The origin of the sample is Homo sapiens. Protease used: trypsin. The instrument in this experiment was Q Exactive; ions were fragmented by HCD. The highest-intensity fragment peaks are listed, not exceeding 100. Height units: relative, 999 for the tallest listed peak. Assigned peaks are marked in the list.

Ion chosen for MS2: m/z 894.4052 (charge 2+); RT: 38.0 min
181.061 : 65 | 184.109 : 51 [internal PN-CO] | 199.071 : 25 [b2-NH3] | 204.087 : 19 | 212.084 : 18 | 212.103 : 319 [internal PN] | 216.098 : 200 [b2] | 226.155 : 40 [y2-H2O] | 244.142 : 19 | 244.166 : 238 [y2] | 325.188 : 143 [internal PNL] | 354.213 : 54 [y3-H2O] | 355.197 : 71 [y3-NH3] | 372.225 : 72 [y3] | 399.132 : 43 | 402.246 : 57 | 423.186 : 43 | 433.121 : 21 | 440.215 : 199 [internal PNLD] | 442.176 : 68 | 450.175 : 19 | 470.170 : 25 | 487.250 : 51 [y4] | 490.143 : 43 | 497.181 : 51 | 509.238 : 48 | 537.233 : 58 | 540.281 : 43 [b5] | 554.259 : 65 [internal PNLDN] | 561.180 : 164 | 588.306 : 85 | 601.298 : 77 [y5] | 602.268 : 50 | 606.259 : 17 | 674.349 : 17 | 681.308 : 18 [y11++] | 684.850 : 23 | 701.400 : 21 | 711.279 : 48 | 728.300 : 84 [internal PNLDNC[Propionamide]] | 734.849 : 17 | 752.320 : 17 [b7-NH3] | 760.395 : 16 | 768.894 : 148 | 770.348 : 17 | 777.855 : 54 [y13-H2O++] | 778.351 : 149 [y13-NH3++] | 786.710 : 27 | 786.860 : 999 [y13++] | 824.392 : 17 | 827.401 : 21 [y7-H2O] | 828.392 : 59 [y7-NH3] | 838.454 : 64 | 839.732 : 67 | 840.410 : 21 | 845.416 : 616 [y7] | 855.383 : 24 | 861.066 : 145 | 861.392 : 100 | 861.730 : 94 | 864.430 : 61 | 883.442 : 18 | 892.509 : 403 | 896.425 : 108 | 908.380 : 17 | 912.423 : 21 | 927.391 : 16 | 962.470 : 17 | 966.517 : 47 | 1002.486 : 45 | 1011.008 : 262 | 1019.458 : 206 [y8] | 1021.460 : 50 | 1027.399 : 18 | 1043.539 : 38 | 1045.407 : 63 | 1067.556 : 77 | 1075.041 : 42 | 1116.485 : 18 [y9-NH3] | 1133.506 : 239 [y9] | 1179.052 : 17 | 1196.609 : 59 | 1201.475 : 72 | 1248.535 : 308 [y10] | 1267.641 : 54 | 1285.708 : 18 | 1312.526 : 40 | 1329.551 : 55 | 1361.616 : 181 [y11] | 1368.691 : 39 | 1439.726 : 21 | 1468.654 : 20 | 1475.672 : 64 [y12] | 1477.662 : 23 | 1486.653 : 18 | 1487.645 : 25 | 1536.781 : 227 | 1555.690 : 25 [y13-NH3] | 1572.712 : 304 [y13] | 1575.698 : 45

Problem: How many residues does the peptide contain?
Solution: Number of residues: 15.

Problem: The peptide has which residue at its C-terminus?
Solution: Lysine, symbol K.

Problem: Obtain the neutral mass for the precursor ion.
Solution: Result 1786.796 Da; calc: (m/z − 1.00728) × 2.

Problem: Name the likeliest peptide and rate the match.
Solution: SQPNLDNC[Propionamide]PFNDQPK - 0.90

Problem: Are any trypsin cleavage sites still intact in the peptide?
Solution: None present.

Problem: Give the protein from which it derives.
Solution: Cystatin-D (CST5, P28325), residues 98 to 112.